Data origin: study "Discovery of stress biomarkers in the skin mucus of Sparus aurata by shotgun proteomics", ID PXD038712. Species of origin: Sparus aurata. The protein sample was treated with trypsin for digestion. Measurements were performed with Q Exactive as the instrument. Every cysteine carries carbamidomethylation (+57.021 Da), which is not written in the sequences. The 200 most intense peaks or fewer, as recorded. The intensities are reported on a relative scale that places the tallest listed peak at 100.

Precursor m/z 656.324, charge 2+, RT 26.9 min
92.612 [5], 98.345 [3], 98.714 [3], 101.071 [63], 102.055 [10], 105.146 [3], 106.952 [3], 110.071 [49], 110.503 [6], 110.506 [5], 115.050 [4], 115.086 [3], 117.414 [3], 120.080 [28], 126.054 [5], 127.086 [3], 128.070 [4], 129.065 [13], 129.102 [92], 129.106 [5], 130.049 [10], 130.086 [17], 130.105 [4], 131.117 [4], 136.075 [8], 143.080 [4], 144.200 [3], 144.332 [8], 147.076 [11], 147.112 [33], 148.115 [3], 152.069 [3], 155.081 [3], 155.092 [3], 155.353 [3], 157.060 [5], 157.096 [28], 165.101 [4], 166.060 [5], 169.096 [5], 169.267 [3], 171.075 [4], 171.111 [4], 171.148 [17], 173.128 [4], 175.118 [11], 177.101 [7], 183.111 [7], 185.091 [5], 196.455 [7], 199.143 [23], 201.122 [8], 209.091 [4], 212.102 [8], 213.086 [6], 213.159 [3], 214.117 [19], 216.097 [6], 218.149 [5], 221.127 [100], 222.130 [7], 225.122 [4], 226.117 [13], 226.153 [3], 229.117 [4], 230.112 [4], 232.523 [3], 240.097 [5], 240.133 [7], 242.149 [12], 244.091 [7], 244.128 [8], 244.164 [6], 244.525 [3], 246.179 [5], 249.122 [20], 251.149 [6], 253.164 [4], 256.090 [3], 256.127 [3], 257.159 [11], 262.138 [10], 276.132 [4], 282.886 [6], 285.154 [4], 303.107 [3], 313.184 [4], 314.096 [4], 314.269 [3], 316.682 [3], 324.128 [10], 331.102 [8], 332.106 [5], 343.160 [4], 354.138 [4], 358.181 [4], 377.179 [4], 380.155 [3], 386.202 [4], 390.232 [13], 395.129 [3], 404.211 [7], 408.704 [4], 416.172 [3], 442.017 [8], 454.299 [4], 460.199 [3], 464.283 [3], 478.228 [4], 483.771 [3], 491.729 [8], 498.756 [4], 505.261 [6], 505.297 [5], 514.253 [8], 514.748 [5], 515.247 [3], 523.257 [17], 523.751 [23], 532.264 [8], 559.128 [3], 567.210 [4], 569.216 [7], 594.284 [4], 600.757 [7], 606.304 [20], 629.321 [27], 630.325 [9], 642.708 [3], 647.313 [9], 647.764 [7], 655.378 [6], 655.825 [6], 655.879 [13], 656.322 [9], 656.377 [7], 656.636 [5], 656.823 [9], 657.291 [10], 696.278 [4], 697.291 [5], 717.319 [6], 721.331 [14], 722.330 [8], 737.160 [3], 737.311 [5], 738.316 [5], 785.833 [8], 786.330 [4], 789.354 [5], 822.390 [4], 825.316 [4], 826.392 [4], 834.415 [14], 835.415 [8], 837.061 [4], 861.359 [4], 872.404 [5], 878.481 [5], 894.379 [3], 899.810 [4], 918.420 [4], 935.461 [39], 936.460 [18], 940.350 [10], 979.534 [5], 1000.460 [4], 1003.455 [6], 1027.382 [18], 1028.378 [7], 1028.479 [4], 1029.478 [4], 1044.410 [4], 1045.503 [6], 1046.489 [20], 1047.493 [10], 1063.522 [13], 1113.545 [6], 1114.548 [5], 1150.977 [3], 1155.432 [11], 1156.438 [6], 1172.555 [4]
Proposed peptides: {"TFQTLDTDKDK": "99%"}
Theoretical neutral mass: 1310.6354 Da | Measured neutral mass: 1310.633 Da | Stretches of unproven order: T1-F2
Explained peaks: 101.07 (Q immonium); 120.08 (F immonium); 129.10 (y1-H2O); 130.09 (y1-NH3); 147.11 (y1); 148.12 (y1 M+1); 221.13 (a2); 222.13 (a2 M+1); 244.13 (y2-H2O); 249.12 (b2); 262.14 (y2); 314.10 (DTD-H2O internal); 332.11 (DTD internal); 377.18 (b3); 390.23 (y3); 408.70 (y7-H2O^2); 460.20 (DTDK internal); 478.23 (b4); 505.26 (y4); 523.26 (y9-H2O^2); 523.75 (y9-NH3^2); 532.26 (y9^2); 606.30 (y5); 647.31 (p-H2O^2); 656.32 (p^2); 656.82 (p^2 M+1); 721.33 (y6); 722.33 (y6 M+1); 834.42 (y7); 835.42 (y7 M+1); 935.46 (y8); 936.46 (y8 M+1); 1045.50 (y9-H2O); 1046.49 (y9-NH3); 1047.49 (y9-NH3 M+1); 1063.52 (y9)